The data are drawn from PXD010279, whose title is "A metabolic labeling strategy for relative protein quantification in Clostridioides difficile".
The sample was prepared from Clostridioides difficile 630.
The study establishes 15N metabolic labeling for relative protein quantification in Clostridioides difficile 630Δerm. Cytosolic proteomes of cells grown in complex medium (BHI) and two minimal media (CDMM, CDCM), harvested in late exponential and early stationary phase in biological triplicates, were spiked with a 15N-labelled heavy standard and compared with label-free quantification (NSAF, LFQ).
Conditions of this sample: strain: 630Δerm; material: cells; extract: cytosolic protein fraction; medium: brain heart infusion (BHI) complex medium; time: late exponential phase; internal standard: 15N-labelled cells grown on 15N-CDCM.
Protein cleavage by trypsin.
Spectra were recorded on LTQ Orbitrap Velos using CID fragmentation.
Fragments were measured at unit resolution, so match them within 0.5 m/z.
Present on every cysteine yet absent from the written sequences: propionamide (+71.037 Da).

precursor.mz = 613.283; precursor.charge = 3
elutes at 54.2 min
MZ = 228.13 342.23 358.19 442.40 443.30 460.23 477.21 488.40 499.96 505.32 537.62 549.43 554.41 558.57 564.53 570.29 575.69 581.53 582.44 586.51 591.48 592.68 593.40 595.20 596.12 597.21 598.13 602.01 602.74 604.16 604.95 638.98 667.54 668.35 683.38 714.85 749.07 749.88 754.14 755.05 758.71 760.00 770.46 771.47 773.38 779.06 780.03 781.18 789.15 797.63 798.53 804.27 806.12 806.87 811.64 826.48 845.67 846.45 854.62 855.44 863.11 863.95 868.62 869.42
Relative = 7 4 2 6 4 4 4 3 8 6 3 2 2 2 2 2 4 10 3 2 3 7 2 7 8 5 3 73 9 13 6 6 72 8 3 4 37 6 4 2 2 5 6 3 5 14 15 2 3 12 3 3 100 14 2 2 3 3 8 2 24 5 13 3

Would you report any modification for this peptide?
No modification to report.

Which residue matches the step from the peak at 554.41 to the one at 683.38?
It works out to 128.97, which fits glutamate (E) (residue mass 129.04).

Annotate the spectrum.
b2 at 228.13; b4 at 505.32; y4 at 554.41; y9(2+) at 581.53; y11(2+) at 667.54; y5 at 683.38; y12(2+) at 749.07; y6 at 770.46; y6 iso1 at 771.47; y13(2+) at 806.12; y14(2+) at 863.11

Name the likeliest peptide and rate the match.
LNNYGDYDLSEEHLR
Estimated confidence: very high, 99%
Could also be: -

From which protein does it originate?
Cell wall binding protein cwp13 (cwp13, Q186V9), residues 124 to 138.